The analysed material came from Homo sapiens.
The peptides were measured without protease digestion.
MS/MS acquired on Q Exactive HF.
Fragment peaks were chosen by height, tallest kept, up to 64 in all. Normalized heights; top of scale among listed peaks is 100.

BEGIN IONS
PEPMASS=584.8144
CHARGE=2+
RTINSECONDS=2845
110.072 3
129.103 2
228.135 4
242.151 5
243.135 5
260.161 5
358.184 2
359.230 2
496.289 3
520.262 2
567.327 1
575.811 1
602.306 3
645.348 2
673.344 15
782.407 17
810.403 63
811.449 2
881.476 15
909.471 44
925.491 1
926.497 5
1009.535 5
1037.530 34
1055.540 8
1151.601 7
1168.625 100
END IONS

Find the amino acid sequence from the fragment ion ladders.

Charge 2+ and m/z 584.8144 put the neutral mass of the precursor at 1167.614 Da.

y series (read from the C-terminus; start 19.018, water plus a proton):
y2 260.161: +241.143 = a mass that would fit L/I + Q
y3 359.230: +99.069 = V
y4 496.289: +137.059 = H
y5 567.327: +71.038 = A
y7 811.449: +244.122 = a mass that would fit F + P, or L/I + M
y8 925.491: +114.042 = N
Last y -> MH+ (whole peptide): 243.13 = a mass that would fit D + K, or R + S

b fragments, read from the N-terminus, starting with one proton (1.007):
b(n) 358.184: +357.177 = unidentified residues
b(n) 602.306: +244.122 = a mass that would fit F + P, or L/I + M
b(n) 673.344: +71.038 = A
b(n) 810.403: +137.059 = H
b(n) 909.471: +99.068 = V
b(n) 1037.530: +128.059 = Q
(MH+ - H2O) less the final b ion: 113.08 = L/I

What the steps support is [243.13]N[244.122]AHVQL; they leave the rest open. I and L are not distinguished.

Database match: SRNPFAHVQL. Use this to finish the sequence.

243.13 Da is SR, whose residues add up to 243.133.
244.122 Da is PF, whose residues add up to 244.121.
The peptide's calculated mass is 1167.615 Da.

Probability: 99%
Peaks accounted for:
ion	m/z
p	1168.625
b7	810.403
b8	909.471
b9	1037.530
a7	782.407
b6	673.344
a8	881.476
y2-18	242.151
y2-17	243.135
a9	1009.535
y2	260.161
int. VQ	228.135
H immonium	110.072
y4	496.289
b5	602.306
y3	359.230
a6	645.348
y7	811.449
b3	358.184
p-18^2	575.811
y5	567.327
y8	925.491